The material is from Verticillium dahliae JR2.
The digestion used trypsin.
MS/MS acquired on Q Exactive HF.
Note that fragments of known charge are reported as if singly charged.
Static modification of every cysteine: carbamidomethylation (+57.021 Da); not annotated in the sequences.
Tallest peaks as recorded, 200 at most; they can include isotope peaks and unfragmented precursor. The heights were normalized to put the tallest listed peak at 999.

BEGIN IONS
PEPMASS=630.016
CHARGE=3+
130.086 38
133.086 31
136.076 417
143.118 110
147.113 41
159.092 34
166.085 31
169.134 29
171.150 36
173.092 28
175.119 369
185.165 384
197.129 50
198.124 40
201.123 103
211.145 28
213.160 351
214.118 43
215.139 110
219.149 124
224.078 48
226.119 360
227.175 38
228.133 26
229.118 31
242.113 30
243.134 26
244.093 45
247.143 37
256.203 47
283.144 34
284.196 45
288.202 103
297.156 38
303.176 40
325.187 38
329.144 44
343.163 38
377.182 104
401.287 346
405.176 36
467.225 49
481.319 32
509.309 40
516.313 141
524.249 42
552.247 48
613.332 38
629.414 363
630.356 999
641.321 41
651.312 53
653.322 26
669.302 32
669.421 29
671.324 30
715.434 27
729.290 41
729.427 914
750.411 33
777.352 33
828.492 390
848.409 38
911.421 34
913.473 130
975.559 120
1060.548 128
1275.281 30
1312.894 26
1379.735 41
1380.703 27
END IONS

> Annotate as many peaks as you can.
729.427 y6, 136.076 imm Y, 828.492 y7, 185.165 a2, 175.119 y1, 226.119 internal PQ, 213.160 b2, 401.287 y3, 516.313 y4, 913.473 b9, 1060.548 b10, 219.149 internal FV-CO, 975.559 y8, 201.123 internal DI-CO, 288.202 y2, 651.312 internal PSGYFV, 467.225 internal GYFV, 552.247 internal PSGYF, 256.203 a3, 284.196 b3, 329.144 internal VND, 214.118 internal VN, 1379.735 y12, 509.309 b5, 198.124 internal PQ-CO, 297.156 internal APQ, 613.332 y5-NH3, 227.175 internal IL, 343.163 internal NDI, 247.143 internal FV, 405.176 internal PSGY, 750.411 b8, 229.118 internal DI, 242.113 internal PSG

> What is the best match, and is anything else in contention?
VLAPQPSGYFVVNDILR (0.99)

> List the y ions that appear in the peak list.
y1, y2, y3, y4, y6, y7, y8 and y12.